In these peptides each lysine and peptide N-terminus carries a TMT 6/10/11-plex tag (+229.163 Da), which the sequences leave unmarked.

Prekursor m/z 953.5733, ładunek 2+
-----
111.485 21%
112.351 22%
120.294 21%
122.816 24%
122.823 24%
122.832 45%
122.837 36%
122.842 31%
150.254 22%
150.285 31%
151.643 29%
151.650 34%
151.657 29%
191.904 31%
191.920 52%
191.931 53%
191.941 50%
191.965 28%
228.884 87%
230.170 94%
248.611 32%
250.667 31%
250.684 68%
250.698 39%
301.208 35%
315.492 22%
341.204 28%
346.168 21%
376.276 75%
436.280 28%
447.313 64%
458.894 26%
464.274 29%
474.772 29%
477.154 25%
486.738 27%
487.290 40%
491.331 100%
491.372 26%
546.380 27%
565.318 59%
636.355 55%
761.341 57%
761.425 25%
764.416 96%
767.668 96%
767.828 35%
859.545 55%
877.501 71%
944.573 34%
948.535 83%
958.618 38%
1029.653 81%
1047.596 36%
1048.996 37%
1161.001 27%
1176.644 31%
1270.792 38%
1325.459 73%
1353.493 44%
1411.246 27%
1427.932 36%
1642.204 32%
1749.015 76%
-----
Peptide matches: {"AYTAQIAVEALVAK": "almost certain"}
PTMs: only the fixed ones
Elemental formula: C82[13C]8H150N18[15N]2O24
Error: -1.1 ppm
Backbone bonds with an ion: 12 of 13
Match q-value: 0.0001
Source protein: Glutamine--fructose-6-phosphate aminotransferase [isomerizing] (glmS, A0AAP8J3B0)
Measured neutral mass: 1905.132 Da
Ions assigned: 230.170 (whole tag), 301.208 (b(1)), 376.276 (y(1)), 436.280 (a(2)), 447.313 (y(2)), 464.274 (b(2)), 546.380 (y(3)), 565.318 (b(3)), 636.355 (b(4)), 764.416 (b(5)), 859.545 (y(6)), 877.501 (b(6)), 944.573 (p-H2O++), 948.535 (b(7)), 958.618 (y(7)), 1029.653 (y(8)), 1047.596 (b(8)), 1176.644 (b(9)), 1270.792 (y(10))

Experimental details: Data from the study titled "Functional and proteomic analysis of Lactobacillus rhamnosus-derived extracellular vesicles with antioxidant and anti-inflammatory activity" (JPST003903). The sample comes from Lacticaseibacillus rhamnosus. The sample: strain: BS-Pro-8 (KCTC 15876BP); material: bacterial vesicles (extracellular vesicles and cell-derived vesicles, pooled); method: TMT 6-plex, nano-LC C18, Orbitrap Exploris 480; tmt channels: extracellular vesicles and cell-derived vesicles. Cleavage enzyme: trypsin. Acquired with HCD fragmentation.